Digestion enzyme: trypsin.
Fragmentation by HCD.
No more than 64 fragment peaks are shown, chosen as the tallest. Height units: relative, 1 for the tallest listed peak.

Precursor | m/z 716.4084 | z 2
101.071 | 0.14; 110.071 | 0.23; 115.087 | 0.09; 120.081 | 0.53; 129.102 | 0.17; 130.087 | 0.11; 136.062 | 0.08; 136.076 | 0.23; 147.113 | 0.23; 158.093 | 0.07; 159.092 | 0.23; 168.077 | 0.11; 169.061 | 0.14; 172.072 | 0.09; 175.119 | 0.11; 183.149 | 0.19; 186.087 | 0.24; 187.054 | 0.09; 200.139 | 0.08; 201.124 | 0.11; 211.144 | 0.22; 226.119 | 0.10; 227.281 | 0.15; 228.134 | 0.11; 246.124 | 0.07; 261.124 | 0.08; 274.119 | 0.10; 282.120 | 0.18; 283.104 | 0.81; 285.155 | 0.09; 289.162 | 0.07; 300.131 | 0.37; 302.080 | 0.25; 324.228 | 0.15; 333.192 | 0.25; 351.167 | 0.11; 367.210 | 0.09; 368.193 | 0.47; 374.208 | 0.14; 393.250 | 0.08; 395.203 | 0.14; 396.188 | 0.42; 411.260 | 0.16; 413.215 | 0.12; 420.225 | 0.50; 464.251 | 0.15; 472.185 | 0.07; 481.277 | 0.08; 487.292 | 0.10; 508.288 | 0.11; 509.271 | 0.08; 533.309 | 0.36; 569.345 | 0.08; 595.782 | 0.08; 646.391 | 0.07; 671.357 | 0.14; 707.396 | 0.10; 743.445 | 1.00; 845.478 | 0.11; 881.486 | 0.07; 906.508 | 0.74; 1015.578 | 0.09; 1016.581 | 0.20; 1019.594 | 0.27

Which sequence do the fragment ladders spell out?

Precursor (2+) at m/z 716.4084: neutral mass 1430.802 Da.

The y-ion series, read from the C-terminus, with a start of 19.018 (water plus a proton):
y1 147.113: +128.095 = K
y2 333.192: +186.079 = W
y3 420.225: +87.033 = S
y4 533.309: +113.084 = L/I
y5 646.391: +113.082 = L/I
y6 743.445: +97.054 = P
y7 906.508: +163.063 = Y
y8 1019.594: +113.086 = L/I
Between the last y ion and the whole peptide (MH+): 412.22 = residues not identified by this step

Start at 1.007 (a proton) and follow the b series from the N-terminus:
b2 186.087: +185.080 = a gap (could be A + N, or G + Q, in either order)
b3 300.131: +114.044 = N
b4 413.215: +113.084 = L/I

Together the steps give <gap 185.080>NLLYPLLSWK, with each open stretch written as its mass. Read L as L or I.

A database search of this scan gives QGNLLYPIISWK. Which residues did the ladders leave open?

Gap 185.080 -> QG (185.080)
Its calculated mass is 1430.792 Da, and the precursor gives 1430.802.

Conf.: firm
Annotated peaks: 743.445: y6, 283.104: b3-NH3, 906.508: y7, 420.225: y3, 396.188: b4-NH3, 300.131: b3, 533.309: y4, 1019.594: y8, 333.192: y2, 186.087: b2, 136.076: Y immonium, 147.113: y1, 159.092: W immonium, 211.144: int PI, 183.149: int PI-CO, 282.120: b3-H2O, 129.102: y1-H2O, 411.260: int PIIS, 324.228: int PII, 671.357: b6-H2O, 101.071: a1, 374.208: int LYP, 169.061: b2-NH3, 395.203: b4-H2O, 413.215: b4, 228.134: int NL, 508.288: b5-H2O, 130.087: y1-NH3, 168.077: b2-H2O, 201.124: int IS, 274.119: int SW, 707.396: prec-H2O++, 487.292: int LLYP, 285.155: int GNL, 172.072: int GN, 200.139: int NL-CO, 261.124: int YP, 509.271: b5-NH3, 881.486: b8-H2O, 646.391: y5, 158.093: a2, 246.124: int SW-CO